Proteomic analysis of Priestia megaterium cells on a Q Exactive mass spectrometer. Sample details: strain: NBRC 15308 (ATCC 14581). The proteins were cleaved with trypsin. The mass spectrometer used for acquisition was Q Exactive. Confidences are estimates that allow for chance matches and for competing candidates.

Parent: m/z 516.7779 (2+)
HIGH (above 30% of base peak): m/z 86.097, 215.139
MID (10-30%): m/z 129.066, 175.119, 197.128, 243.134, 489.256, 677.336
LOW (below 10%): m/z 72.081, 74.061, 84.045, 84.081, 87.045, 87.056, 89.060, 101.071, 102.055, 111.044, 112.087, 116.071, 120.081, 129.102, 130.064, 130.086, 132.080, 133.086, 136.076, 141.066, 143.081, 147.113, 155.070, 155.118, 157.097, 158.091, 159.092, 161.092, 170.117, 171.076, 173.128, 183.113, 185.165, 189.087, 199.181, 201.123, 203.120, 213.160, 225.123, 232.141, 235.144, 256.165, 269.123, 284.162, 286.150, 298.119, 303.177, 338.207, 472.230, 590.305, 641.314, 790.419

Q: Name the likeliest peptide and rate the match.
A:
  EILSTWQR | high, 99%

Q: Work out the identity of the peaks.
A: immonium T (74.06), immonium E-H2O (84.05), immonium L/I (86.10), immonium Q (101.07), a1 (102.06), immonium R-NH3 (112.09), y1-NH3 (158.09), immonium W (159.09), int(ST-CO) (161.09), int(ST-H2O) (171.08), int(LS-CO) (173.13), y1 (175.12), int(LS-H2O) (183.11), int(ST) (189.09), int(LS) (201.12), a2 (215.14), b2-H2O (225.12), b2 (243.13), y2-NH3 (286.15), y2 (303.18), b3-H2O (338.21), y3-NH3 (472.23), y3 (489.26), y4 (590.31), y5 (677.34), y6 (790.42)

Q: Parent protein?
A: Alpha,alpha-phosphotrehalase (treC, A0A0B6ACR6), residues 306 to 313.

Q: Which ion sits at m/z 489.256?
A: m/z 489.256 = y3; the last 3 residues (WQR), charge 1+.